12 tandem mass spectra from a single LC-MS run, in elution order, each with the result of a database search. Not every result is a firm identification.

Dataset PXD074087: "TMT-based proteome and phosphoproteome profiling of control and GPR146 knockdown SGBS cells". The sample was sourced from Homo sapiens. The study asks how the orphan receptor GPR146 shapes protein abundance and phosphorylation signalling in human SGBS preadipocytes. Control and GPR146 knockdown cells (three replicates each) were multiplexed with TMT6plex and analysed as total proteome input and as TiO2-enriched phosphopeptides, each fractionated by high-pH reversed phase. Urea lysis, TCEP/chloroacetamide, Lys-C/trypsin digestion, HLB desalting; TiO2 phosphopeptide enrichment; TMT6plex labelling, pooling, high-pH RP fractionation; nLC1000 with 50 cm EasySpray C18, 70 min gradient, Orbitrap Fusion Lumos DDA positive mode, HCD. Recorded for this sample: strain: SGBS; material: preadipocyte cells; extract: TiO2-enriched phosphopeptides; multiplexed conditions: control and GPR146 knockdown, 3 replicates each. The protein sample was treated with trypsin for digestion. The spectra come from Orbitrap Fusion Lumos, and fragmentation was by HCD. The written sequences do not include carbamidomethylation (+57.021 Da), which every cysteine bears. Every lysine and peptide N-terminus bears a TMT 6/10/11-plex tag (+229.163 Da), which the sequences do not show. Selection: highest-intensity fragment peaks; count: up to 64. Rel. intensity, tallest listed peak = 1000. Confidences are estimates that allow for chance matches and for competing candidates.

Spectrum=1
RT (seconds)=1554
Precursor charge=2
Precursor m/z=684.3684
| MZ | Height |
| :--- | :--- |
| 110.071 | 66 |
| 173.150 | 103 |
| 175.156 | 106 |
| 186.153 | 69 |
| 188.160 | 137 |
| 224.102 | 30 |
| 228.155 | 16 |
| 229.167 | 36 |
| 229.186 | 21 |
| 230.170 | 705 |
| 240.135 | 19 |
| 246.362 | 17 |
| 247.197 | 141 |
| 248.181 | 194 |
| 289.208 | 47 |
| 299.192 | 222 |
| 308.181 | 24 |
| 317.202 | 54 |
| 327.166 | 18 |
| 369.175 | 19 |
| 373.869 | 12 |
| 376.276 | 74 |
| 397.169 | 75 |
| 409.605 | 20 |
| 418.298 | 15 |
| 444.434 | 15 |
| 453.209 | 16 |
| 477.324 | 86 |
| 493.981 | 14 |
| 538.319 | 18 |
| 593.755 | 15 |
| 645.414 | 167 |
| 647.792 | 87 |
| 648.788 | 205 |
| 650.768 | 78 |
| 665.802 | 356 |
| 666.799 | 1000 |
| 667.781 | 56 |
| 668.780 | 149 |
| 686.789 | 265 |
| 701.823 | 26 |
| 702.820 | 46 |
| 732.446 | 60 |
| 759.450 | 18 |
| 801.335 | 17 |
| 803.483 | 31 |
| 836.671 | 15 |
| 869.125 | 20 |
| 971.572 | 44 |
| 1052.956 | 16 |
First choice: S[Phospho]PAASPATK - 0.90
Theoretical neutral mass: 1366.7263 Da; Cleavages seen: 6 of 8; Protein's organism: Homo sapiens
Fragment ions: {"cleaved tag": 230.170, "y4": 645.414, "y2": 477.324, "b1": 397.169, "y1": 376.276, "y5": 732.446, "y8": 971.572, "y6": 803.483, "a1": 369.175, "b4-H3PO4": 538.319}

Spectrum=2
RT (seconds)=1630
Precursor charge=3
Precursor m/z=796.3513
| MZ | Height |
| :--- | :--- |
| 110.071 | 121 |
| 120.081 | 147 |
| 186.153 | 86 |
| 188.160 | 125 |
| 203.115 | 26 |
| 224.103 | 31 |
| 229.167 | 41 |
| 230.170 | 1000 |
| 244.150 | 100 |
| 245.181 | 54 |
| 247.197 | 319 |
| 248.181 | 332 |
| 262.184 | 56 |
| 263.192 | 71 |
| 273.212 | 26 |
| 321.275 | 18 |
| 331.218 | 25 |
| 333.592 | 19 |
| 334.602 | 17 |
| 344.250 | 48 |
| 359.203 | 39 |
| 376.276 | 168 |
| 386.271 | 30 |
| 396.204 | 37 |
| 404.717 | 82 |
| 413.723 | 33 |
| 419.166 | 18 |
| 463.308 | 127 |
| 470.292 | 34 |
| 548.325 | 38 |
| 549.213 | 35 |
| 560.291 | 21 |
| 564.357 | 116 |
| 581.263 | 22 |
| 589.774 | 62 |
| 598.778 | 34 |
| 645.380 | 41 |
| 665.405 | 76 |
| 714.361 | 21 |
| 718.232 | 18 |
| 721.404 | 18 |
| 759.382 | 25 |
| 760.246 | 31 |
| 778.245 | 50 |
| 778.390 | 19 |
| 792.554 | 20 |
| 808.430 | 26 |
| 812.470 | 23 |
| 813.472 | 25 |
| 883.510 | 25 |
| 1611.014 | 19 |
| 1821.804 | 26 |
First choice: RTHS[Phospho]DAS[Phospho]DDEAFTTSK via the M+1 peak - 0.85; RT[Phospho]HSDAS[Phospho]DDEAFTTSK via the M+1 peak - 0.10
Too few site-determining ions to place the modification firmly.
Theoretical neutral mass: 2385.0293 Da; Cleavages seen: 7 of 15; Protein's organism: Homo sapiens
Fragment ions (top candidate): {"cleaved tag": 230.170, "y1": 376.276, "imm(F)": 120.081, "y2": 463.308, "imm(H)": 110.071, "y3": 564.357, "b5-H3PO4^2": 404.717, "y4": 665.405, "b2-NH3": 470.292, "b1": 386.271, "b5-H3PO4": 808.430, "y5 M+1": 813.472, "y6": 883.510, "y5": 812.470}

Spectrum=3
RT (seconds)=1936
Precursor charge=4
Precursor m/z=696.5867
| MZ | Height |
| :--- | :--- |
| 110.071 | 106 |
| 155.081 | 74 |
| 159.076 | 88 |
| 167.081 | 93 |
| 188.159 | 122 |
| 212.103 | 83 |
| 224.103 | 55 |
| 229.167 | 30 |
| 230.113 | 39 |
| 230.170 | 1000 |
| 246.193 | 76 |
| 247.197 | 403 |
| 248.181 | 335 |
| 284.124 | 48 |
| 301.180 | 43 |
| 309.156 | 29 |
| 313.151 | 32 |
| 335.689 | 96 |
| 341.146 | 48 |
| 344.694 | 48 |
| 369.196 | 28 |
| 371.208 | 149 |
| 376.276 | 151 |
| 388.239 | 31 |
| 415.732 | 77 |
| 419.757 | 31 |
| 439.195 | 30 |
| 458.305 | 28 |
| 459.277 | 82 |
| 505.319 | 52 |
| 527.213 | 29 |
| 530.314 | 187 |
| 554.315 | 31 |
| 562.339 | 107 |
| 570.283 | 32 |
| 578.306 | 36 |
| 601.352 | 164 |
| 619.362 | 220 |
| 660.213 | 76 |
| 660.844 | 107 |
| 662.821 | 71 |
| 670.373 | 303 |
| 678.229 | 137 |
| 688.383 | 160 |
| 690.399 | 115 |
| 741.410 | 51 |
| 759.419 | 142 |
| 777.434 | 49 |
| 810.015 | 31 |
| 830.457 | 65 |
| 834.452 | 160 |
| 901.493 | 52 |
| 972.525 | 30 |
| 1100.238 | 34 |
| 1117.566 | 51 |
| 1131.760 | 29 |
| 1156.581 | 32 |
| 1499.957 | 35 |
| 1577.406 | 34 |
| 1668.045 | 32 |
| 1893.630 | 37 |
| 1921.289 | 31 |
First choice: SAAAASAAAASAASGS[Phospho]PGPGEGSAGGEK - 0.65; SAAAASAAAAS[Phospho]AASGSPGPGEGSAGGEK - 0.20; SAAAASAAAASAAS[Phospho]GSPGPGEGSAGGEK - 0.15
Too few site-determining ions to place the modification firmly.
Protein's organism: Homo sapiens
Fragment ions (top candidate): {"cleaved tag": 230.170, "b6-H2O": 670.373, "y4": 619.362, "b4": 530.314, "b5": 601.352, "b6": 688.383, "y7": 834.452, "y1": 376.276, "b7": 759.419, "y5": 690.399, "y3": 562.339, "int GPG": 212.103, "b3": 459.277, "b8": 830.457, "b9": 901.493, "y2": 505.319, "b7-H2O": 741.410, "y10": 1117.566, "y6": 777.434, "int PGE": 284.124, "int GPGE": 341.146, "y4-H2O^2": 301.180, "int AAS": 230.113, "y11-H2O": 1156.581, "b2": 388.239, "b10": 972.525, "int PGPG": 309.156}

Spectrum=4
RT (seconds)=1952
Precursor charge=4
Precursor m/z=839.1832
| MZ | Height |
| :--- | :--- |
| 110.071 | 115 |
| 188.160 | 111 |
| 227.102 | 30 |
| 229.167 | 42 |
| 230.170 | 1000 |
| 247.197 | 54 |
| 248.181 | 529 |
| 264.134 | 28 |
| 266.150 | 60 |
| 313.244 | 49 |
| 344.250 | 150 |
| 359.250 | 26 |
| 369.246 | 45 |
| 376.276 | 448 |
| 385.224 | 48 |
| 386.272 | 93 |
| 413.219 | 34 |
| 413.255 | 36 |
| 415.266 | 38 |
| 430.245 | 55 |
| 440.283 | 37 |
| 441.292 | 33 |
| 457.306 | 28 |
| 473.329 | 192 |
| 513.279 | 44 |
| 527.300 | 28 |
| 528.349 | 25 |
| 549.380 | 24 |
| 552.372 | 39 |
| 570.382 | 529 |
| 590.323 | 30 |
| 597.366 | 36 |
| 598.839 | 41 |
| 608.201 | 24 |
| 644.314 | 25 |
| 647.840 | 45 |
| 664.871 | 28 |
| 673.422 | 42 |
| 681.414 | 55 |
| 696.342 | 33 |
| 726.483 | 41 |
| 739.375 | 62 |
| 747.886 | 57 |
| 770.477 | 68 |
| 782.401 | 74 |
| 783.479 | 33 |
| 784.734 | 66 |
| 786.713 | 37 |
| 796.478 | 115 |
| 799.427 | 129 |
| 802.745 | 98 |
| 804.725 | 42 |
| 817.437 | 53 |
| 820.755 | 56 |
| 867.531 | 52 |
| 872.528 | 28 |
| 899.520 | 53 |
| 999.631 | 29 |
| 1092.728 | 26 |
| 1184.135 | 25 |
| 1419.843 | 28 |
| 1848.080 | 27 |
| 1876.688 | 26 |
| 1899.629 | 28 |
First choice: RAAS[Phospho]SDQLRDNS[Phospho]PPPAFKPEPPK via the M+1 peak - 0.50; RAASS[Phospho]DQLRDNS[Phospho]PPPAFKPEPPK via the M+1 peak - 0.45
Too few site-determining ions to place the modification firmly.
Protein's organism: Homo sapiens
Fragment ions (top candidate): {"cleaved tag": 230.170, "y3": 570.382, "y1": 376.276, "y2": 473.329, "b6-H3PO4": 799.427, "y5": 796.478, "b1": 386.272, "int PPAFK": 770.477, "int PPA": 266.150, "y4-H2O": 681.414, "int PAFKPE": 899.520, "int PPPAFK": 867.531, "int DQLR": 513.279, "int PAFK": 673.422, "b9-H3PO4^2": 598.839, "y3-H2O": 552.372, "b2-NH3": 440.283, "b4-H3PO4": 597.366, "int PPAF": 413.219, "y10^2": 783.479, "b10-H2O^2": 696.342, "b2": 457.306, "y1-NH3": 359.250, "b3": 528.349}

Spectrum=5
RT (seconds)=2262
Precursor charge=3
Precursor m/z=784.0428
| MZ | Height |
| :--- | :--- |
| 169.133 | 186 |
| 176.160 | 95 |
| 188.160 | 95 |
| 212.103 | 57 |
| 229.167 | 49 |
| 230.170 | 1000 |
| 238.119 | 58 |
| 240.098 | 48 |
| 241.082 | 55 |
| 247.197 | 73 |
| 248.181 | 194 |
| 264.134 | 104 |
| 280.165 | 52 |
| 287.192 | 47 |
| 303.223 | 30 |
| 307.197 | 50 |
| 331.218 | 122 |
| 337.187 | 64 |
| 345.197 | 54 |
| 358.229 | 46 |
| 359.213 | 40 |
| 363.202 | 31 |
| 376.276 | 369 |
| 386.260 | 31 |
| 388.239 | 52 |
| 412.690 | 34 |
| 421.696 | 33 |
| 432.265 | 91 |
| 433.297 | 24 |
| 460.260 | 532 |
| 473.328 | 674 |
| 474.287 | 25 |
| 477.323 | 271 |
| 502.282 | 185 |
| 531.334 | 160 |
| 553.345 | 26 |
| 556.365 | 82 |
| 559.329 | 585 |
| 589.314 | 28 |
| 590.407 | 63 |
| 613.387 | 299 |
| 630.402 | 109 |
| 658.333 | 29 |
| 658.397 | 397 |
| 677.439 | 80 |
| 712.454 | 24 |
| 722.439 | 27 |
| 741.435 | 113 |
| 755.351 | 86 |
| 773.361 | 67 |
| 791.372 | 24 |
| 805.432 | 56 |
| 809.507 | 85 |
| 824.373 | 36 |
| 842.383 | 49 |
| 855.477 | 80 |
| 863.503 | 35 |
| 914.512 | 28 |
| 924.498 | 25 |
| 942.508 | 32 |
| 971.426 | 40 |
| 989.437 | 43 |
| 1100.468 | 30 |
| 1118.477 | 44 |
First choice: GTNSSDS[Phospho]EELSAGESITK - 0.80; GTNSS[Phospho]DSEELSAGESITK - 0.10; GTNSSDSEELS[Phospho]AGESITK - 0.10
Too few site-determining ions to place the modification firmly.
Protein's organism: Homo sapiens
Fragment ions (top candidate): {"cleaved tag": 230.170, "y1": 376.276, "y2": 477.323, "b3": 502.282, "y4": 677.439, "b6-H2O": 773.361, "y3": 590.407, "b2": 388.239, "b1": 287.192, "b9-H3PO4": 1118.477, "b8-H3PO4": 989.437, "y6": 863.503, "b5-H2O": 658.333, "b4": 589.314, "a3": 474.287, "b6": 791.372}

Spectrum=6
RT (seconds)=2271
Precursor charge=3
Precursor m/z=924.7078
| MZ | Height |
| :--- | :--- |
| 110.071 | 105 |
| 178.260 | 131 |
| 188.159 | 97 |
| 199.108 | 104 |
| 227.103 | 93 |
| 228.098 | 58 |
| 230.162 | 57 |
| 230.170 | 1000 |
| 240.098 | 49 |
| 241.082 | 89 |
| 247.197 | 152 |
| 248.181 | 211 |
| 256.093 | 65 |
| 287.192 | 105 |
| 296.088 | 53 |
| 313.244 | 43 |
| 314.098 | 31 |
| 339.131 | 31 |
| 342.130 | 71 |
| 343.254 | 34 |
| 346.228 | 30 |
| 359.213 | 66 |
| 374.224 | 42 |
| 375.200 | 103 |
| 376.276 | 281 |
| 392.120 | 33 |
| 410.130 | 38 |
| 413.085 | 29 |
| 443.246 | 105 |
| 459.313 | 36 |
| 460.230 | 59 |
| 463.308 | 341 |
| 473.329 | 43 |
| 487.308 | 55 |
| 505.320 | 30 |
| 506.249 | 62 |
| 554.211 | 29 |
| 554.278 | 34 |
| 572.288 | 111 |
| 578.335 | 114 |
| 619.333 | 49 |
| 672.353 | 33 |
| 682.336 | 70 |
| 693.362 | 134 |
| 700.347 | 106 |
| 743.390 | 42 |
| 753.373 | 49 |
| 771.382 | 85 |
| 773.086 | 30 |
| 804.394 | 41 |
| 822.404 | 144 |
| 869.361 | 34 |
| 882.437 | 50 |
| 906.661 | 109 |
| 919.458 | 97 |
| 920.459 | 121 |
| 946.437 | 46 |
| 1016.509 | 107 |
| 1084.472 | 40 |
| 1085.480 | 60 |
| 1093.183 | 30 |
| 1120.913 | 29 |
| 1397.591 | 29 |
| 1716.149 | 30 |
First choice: GSS[Phospho]EQAES[Phospho]DNM[Oxidation]DVPPEDDSK via the M+1 peak - 0.95
Theoretical neutral mass: 2770.0971 Da; Cleavages seen: 10 of 19; Protein's organism: Homo sapiens
Fragment ions: {"cleaved tag": 230.170, "y2": 463.308, "y1": 376.276, "y5": 822.404, "y4": 693.362, "y6 M+1": 920.459, "y3": 578.335, "b4-H3PO4": 572.288, "y7": 1016.509, "b5-H3PO4": 700.347, "b1": 287.192, "b3-H3PO4": 443.246, "y6": 919.458, "b6-H3PO4": 771.382, "int PED": 342.130, "y6^2": 460.230, "b2": 374.224, "y5-H2O": 804.394, "b6": 869.361, "a2": 346.228, "int PPEDD": 554.211}

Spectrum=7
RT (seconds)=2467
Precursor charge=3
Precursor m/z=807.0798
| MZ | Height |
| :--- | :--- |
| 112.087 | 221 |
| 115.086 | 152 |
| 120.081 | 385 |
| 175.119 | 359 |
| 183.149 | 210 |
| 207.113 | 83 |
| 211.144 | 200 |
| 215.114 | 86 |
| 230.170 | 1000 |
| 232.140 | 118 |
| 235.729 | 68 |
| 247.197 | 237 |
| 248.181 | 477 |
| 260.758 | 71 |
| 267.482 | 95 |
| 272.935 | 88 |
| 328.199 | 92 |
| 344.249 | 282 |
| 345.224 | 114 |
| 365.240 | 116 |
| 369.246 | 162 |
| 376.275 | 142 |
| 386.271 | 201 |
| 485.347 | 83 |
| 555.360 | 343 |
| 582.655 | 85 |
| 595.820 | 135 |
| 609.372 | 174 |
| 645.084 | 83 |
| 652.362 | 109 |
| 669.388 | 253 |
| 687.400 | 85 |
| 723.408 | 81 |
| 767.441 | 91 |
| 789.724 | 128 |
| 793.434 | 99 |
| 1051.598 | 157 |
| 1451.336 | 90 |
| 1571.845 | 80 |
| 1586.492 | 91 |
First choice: RVSDS[Phospho]FFRPSVM[Oxidation]EPILGR via the M+1 peak - 0.60; RVSDSFFRPS[Phospho]VM[Oxidation]EPILGR via the M+1 peak - 0.15; RVS[Phospho]DSFFRPSVM[Oxidation]EPILGR via the M+1 peak - 0.10
Too few site-determining ions to place the modification firmly.
Protein's organism: Homo sapiens
Fragment ions (top candidate): {"cleaved tag": 230.170, "imm(F)": 120.081, "y1": 175.119, "y5": 555.360, "b4-H2O": 669.388, "imm(R-NH3)": 112.087, "b1": 386.271, "y2": 232.140, "y3": 345.224, "b9-H3PO4^2": 652.362, "y3-NH3": 328.199, "y7-CH4SO": 767.441, "y2-NH3": 215.114, "b4": 687.400}

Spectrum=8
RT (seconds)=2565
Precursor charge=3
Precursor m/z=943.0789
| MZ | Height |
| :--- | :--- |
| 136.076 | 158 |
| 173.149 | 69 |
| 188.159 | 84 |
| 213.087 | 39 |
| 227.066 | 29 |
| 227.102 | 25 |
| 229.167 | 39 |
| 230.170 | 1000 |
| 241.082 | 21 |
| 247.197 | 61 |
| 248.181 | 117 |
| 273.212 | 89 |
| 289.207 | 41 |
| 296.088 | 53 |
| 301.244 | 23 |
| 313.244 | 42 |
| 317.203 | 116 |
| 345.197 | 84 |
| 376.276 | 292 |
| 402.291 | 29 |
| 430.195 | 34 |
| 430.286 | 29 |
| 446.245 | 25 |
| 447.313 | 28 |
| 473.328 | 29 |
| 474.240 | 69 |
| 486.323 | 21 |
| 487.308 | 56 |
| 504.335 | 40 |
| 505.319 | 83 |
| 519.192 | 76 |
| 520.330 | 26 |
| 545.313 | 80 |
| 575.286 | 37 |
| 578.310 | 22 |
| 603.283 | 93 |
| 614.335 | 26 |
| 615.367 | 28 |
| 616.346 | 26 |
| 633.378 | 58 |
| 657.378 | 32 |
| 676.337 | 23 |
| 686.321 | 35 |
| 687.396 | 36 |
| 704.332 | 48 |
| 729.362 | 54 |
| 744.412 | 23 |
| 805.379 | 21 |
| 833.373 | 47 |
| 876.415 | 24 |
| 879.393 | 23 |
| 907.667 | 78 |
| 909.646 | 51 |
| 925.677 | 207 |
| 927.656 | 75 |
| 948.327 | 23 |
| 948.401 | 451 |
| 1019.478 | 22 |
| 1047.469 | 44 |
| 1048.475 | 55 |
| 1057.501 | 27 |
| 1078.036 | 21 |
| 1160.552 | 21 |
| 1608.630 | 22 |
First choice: DEETEDVLAS[Phospho]N[Deamidated]GYESDEQEK via the M+1 peak - 0.55; DEETEDVLASNGYES[Phospho]DEQEK via the M+2 peak - 0.20; DEETEDVLAS[Phospho]NGYESDEQEK via the M+2 peak - 0.10; DEETEDVLASNGY[Phospho]ESDEQEK via the M+2 peak - 0.05
Protein's organism: Homo sapiens
Fragment ions (top candidate): {"cleaved tag": 230.170, "b6": 948.401, "y1": 376.276, "imm(Y)": 136.076, "a1": 317.203, "b3": 603.283, "b1": 345.197, "y2": 505.319, "b2": 474.240, "y3": 633.378, "y2-H2O": 487.308, "b7 M+1": 1048.475, "b4": 704.332, "b5": 833.373, "b7": 1047.469, "a3": 575.286, "b4-H2O": 686.321, "y3-H2O": 615.367, "y3-NH3": 616.346, "a2": 446.245, "a4": 676.337, "y4-H2O": 744.412, "a7": 1019.478, "a5": 805.379, "b8": 1160.552}

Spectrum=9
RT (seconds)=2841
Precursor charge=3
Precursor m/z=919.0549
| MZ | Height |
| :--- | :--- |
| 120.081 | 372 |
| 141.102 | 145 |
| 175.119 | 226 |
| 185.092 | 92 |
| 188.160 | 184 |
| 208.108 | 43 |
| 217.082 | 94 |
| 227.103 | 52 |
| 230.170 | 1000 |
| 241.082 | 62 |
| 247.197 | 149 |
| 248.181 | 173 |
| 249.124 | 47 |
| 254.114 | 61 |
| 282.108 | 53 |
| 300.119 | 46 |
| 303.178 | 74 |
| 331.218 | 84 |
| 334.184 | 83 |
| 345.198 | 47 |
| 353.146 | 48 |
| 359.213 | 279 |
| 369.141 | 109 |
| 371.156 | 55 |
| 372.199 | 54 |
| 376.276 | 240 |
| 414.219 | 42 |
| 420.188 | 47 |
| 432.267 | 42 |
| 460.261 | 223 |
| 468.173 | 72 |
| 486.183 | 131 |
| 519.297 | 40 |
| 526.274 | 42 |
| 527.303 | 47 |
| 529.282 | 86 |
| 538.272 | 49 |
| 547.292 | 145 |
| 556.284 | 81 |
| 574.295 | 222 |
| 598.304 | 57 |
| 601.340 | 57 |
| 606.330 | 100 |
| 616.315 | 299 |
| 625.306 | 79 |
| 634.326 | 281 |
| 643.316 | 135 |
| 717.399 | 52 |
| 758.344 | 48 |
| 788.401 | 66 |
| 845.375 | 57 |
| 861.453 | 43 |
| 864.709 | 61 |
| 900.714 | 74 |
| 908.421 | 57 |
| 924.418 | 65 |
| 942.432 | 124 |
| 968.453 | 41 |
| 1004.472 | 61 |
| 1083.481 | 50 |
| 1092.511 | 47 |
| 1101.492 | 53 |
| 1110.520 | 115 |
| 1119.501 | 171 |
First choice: ETSSPGTDDVFT[Phospho]PAPSDS[Phospho]PSSQR via the M+1 peak - 0.90; ETSSPGTDDVFT[Phospho]PAPSDSPSS[Phospho]QR via the M+1 peak - 0.05
Too few site-determining ions to place the modification firmly.
Theoretical neutral mass: 2753.1309 Da; Cleavages seen: 10 of 22; Protein's organism: Homo sapiens
Fragment ions (top candidate): {"cleaved tag": 230.170, "imm(F)": 120.081, "b4-H2O": 616.315, "b4": 634.326, "b1": 359.213, "y1": 175.119, "b2": 460.261, "y5": 574.295, "b9": 1119.501, "b3": 547.292, "y6-H3PO4": 643.316, "int PGTDD": 486.183, "y9-H3PO4": 942.432, "y11-H3PO4": 1110.520, "a4": 606.330, "int TD": 217.082, "int SP": 185.092, "b3-H2O": 529.282, "a1": 331.218, "y5-H2O": 556.284, "y2": 303.178, "b6": 788.401, "b8": 1004.472, "y8-H3PO4": 845.375, "int PGTD": 371.156, "y3-H2O": 372.199, "b9-H2O": 1101.492, "int PSD-H2O": 282.108, "y7-H3PO4": 758.344, "int PSD": 300.119, "a2": 432.267, "a3": 519.297}

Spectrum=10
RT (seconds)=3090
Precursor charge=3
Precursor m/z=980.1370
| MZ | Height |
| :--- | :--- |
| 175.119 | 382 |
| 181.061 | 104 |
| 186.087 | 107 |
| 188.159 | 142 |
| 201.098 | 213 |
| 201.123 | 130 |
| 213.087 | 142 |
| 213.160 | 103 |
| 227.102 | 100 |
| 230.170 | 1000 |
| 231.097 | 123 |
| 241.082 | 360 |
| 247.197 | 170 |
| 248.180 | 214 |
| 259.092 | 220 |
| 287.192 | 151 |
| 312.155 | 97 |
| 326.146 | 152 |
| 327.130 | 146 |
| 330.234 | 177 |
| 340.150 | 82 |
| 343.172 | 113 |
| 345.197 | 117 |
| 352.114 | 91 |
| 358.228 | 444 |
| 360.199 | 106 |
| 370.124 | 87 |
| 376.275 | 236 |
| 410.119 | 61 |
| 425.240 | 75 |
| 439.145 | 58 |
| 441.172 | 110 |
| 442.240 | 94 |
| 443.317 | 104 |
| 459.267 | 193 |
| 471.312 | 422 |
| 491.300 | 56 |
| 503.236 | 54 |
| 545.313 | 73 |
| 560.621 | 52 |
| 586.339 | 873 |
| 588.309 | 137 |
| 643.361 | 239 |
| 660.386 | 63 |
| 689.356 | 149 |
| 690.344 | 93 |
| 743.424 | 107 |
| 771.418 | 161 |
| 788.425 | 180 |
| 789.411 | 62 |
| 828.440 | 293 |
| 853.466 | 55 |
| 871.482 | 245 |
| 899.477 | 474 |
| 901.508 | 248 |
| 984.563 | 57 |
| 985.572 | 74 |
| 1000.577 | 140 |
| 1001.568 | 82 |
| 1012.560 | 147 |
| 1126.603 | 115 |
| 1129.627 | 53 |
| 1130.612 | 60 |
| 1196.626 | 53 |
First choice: GALN[Deamidated]GQGALNS[Phospho]QEEEEVIVTEVGQR via the M+1 peak - 0.90
Theoretical neutral mass: 2936.3967 Da; Cleavages seen: 19 of 24; Protein's organism: Homo sapiens
Fragment ions: {"cleaved tag": 230.170, "b4": 586.339, "b8": 899.477, "b2": 358.228, "b3": 471.312, "y1": 175.119, "int EE-H2O": 241.082, "b7": 828.440, "y8": 901.508, "a8": 871.482, "b5": 643.361, "int EE": 259.092, "y4": 459.267, "y7": 788.425, "a2": 330.234, "b6": 771.418, "b1": 287.192, "y6": 689.356, "b9": 1012.560, "int TE-H2O": 213.087, "y9": 1000.577, "y5": 588.309, "int VT": 201.123, "int TE": 231.097, "b10": 1126.603, "y3-NH3": 343.172, "int GQ": 186.087, "a6": 743.424, "y3": 360.199, "a3": 443.317, "int VI": 213.160, "y4-NH3": 442.240, "a9 M+1": 985.572, "a9": 984.563, "y10": 1129.627}

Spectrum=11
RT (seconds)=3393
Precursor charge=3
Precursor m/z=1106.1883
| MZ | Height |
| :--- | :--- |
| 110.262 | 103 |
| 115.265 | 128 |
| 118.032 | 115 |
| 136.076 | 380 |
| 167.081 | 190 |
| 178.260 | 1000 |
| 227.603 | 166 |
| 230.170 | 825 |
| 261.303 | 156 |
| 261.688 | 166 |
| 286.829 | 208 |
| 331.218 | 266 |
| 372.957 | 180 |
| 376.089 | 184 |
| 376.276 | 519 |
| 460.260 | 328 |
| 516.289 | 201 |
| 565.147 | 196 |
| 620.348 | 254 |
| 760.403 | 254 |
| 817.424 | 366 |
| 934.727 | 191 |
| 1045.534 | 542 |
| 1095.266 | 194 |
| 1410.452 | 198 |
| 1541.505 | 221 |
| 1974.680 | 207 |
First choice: TEATQGLDYVPSAGTIS[Phospho]PTSS[Phospho]LEEDK via the M+2 peak - 0.15; TEATQGLDYVPSAGTIS[Phospho]PTS[Phospho]SLEEDK via the M+2 peak - 0.10; TEATQGLDY[Phospho]VPSAGTIS[Phospho]PTSSLEEDK via the M+2 peak - 0.10; TEATQGLDYVPS[Phospho]AGTIS[Phospho]PTSSLEEDK via the M+2 peak - 0.10
Too few site-determining ions to place the modification firmly.
Fragment ions (top candidate): {"cleaved tag": 230.170, "b8": 1045.534, "y1": 376.276, "imm(Y)": 136.076, "b6": 817.424, "b2": 460.260, "b1": 331.218, "y3": 620.348, "b5": 760.403}

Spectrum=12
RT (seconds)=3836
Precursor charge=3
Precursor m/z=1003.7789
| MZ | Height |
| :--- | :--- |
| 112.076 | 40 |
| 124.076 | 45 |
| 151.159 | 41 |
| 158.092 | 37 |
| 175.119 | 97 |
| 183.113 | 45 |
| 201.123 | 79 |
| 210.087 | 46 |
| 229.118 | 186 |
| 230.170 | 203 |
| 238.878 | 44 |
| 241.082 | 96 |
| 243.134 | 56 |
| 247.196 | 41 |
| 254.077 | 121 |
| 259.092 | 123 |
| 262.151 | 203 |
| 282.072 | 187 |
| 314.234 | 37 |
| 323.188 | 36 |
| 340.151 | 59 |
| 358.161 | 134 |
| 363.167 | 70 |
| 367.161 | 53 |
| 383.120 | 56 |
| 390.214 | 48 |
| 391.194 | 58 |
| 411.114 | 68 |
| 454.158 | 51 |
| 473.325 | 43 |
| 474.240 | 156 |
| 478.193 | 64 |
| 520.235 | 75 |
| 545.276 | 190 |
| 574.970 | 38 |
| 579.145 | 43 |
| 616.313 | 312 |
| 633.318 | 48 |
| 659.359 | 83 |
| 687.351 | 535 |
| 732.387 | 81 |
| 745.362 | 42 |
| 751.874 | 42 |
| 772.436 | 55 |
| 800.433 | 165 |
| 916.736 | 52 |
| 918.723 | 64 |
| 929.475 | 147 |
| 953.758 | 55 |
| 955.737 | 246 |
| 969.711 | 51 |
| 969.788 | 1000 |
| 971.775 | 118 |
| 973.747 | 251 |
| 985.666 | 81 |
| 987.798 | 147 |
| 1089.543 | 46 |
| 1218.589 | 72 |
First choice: EDAAALELS[Phospho]S[Phospho]DEAVEVEEVIEESR via the M+1 peak - 0.99
Theoretical neutral mass: 3007.3039 Da; Cleavages seen: 14 of 23; Protein's organism: Homo sapiens
Fragment ions: {"b5": 687.351, "b4": 616.313, "cleaved tag": 230.170, "y2": 262.151, "b3": 545.276, "b6": 800.433, "b2": 474.240, "b7": 929.475, "int EVE": 358.161, "y1": 175.119, "a5": 659.359, "y6": 732.387, "y4": 520.235, "y10": 1218.589, "int EVE-H2O": 340.151, "y3": 391.194, "a6": 772.436, "y5": 633.318, "y9": 1089.543, "y1-NH3": 158.092}